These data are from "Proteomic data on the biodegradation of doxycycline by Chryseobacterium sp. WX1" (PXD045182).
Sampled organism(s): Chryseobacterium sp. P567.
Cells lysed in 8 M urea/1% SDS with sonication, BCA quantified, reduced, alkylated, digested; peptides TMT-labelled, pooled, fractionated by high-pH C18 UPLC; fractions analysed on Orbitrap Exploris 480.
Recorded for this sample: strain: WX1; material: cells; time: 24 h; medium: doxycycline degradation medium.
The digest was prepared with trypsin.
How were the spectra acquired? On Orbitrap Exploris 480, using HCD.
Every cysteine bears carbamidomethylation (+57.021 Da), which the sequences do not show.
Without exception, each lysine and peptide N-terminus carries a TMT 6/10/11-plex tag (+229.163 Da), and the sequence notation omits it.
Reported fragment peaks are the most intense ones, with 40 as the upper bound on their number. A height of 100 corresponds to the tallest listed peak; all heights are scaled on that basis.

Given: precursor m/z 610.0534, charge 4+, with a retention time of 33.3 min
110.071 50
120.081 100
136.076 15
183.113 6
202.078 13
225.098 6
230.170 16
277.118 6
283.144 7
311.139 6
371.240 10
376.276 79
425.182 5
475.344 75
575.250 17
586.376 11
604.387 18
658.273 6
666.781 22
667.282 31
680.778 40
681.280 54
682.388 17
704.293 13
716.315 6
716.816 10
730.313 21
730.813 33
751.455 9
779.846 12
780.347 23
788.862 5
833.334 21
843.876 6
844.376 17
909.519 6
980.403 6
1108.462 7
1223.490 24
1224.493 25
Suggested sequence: DDDEEFQDHVVQFEVK (secure, 99%)
Modified residues: only the fixed ones
Calculated monoisotopic mass: 2436.1851 Da
Matched intensity: 78%
Protein match: Uncharacterized protein (EU348_16680, A0A411DQT9)
Position in protein: 59-74
Measured neutral mass: 2436.184 Da
Order not fixed by the main ion series: D1-D3
Identified fragments: Imm-F = 120.081, y1 = 376.276, y2 = 475.344, b9^2+ isotope = 681.280, Imm-H = 110.071, b9^2+ = 680.778, b10^2+ isotope = 730.813, b8 isotope = 1224.493, b8 = 1223.490, b11^2+ isotope = 780.347, b5 = 833.334, b10^2+ = 730.313, y3 = 604.387, b3 = 575.250, cleaved tag = 230.170, b4 = 704.293, b11^2+ = 779.846, y3-H2O = 586.376, y4 = 751.455, b7 = 1108.462, b12^2+ = 843.876, b6 = 980.403, internal EF = 277.118